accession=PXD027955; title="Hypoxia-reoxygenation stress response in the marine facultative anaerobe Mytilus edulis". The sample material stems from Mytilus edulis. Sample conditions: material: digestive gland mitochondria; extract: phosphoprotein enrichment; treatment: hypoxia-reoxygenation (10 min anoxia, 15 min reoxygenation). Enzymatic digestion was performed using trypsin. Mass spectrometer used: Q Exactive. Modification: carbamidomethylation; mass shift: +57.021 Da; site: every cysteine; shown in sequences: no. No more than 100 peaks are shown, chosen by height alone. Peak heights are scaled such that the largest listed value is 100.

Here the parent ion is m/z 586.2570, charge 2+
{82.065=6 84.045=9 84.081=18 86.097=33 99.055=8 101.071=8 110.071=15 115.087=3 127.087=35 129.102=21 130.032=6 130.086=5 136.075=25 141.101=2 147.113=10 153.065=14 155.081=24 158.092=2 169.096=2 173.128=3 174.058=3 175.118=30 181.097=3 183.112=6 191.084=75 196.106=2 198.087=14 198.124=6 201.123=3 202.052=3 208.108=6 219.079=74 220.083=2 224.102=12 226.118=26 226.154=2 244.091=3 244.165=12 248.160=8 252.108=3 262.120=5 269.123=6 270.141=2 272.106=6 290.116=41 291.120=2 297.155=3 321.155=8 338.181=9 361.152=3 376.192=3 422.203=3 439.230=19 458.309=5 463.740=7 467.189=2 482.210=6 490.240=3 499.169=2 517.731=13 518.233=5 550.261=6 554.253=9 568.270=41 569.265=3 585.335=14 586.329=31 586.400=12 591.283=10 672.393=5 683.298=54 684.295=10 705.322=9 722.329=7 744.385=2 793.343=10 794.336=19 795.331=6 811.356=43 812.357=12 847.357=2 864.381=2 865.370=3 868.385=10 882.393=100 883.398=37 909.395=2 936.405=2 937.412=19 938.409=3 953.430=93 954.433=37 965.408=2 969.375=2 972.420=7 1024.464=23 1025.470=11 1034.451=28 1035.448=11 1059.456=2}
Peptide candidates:
1) M(ox)AAAQDETYR [0.99]
Modified residues: oxidation on M1; Molecular formula: C47H74N14O19S; Precursor mass error: +1.6 ppm; Matched intensity: 63%; Bond coverage: 9 of 9; Measured neutral mass: 1170.499 Da
Assignments:
m/z 84.045: imm E-18
m/z 101.071: imm Q
m/z 136.075: imm Y
m/z 155.081: b2-64
m/z 158.092: y1-17
m/z 175.118: y1
m/z 191.084: a2
m/z 219.079: b2
m/z 220.083: b2 isotope
m/z 226.118: b3-64
m/z 244.091: internal QD
m/z 262.120: a3
m/z 272.106: b3-18
m/z 290.116: b3
m/z 291.120: b3 isotope
m/z 297.155: b4-64
m/z 321.155: y2-17
m/z 338.181: y2
m/z 361.152: b4
m/z 422.203: y3-17
m/z 439.230: y3
m/z 550.261: y4-18
m/z 554.253: prec-64^2
m/z 568.270: y4
m/z 683.298: y5
m/z 793.343: y6-18
m/z 794.336: y6-17
m/z 811.356: y6
m/z 812.357: y6 isotope
m/z 864.381: y7-18
m/z 865.370: y7-17
m/z 882.393: y7
m/z 883.398: y7 isotope
m/z 936.405: y8-17
m/z 953.430: y8
m/z 954.433: y8 isotope
m/z 1024.464: y9
m/z 1025.470: y9 isotope